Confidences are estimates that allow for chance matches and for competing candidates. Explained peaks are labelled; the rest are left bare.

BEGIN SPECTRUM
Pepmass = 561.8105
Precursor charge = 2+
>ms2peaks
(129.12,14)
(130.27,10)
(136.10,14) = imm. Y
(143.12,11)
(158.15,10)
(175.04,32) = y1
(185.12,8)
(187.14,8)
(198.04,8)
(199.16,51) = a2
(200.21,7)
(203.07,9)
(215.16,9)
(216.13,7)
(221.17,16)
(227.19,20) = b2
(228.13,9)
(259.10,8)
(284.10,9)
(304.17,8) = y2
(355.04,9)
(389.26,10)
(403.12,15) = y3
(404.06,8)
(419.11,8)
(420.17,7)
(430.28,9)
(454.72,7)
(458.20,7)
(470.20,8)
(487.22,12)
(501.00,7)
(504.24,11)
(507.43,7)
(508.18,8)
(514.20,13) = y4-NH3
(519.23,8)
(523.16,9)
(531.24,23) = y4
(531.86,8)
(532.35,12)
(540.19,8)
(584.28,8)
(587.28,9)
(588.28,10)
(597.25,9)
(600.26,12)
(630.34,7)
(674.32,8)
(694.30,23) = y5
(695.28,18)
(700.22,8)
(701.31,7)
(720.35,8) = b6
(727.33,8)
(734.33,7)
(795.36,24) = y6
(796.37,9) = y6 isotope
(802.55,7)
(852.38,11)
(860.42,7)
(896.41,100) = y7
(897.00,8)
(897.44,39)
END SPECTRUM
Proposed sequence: LITTYQVER
Match confidence: secure, 99%
Modified residues: none
Chemical formula: C50H83N13O16
Error: -1.4 ppm
Backbone bonds with an ion: 7 of 8

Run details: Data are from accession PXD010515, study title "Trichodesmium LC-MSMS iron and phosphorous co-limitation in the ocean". The sample under study is from Trichodesmium erythraeum IMS101. Recorded for this sample: strain: IMS101. Protein digestion was performed with trypsin. Acquisition instrument: Orbitrap Fusion. Fragment tolerance: 0.5 m/z.